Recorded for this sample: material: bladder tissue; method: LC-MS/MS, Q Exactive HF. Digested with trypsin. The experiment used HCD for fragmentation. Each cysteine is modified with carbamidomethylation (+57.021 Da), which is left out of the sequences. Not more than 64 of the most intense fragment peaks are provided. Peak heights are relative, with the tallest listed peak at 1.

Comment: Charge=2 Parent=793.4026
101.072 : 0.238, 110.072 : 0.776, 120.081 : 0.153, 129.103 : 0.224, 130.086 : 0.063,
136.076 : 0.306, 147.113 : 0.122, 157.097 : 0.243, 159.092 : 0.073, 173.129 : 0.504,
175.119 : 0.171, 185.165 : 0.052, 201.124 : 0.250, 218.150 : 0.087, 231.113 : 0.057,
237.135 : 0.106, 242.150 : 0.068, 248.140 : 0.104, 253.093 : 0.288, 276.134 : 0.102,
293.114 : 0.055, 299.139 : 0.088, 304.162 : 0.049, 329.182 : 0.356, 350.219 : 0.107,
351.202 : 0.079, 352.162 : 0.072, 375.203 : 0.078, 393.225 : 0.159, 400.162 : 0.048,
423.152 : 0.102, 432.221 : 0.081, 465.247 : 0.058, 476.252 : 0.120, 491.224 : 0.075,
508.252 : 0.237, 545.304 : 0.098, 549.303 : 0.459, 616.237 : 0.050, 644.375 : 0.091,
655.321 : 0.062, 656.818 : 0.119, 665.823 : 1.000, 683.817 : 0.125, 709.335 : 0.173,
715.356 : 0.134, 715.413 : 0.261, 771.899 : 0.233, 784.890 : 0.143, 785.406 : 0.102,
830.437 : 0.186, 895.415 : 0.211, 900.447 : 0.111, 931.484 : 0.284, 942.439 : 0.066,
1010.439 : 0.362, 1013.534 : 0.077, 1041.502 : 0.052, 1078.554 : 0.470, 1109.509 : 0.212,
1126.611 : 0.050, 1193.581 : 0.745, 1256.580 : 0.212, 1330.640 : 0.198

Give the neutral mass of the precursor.
A neutral mass of 1584.791 Da follows from (m/z − 1.00728) × 2.

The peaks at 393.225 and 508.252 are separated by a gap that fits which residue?
The two peaks differ by 115.027; this matches aspartate (D), residue mass 115.027.

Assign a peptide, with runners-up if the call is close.
[+43.0058]-LVHDFTDAVIQER
P(correct): 99%
Could also be: none close

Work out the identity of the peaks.
ion	m/z
y1	175.119
y2	304.162
y3	432.221
y4	545.304
y5	644.375
y6	715.413
y7	830.437
y8	931.484
y9	1078.554
y10	1193.581
y11	1330.640
y11 2+	665.823
y12 2+	715.356
b1	157.097
b3	393.225
b4	508.252
b5	655.321
b8	942.439
b9	1041.502
y11-H2O 2+	656.818
a1	129.103
precursor-NH3 2+	784.890
int VH	237.135
int IQ	242.150
int HD	253.093
int VHD	352.162
int HDF	400.162
imm(Q)	101.072
imm(H)	110.072
imm(F)	120.081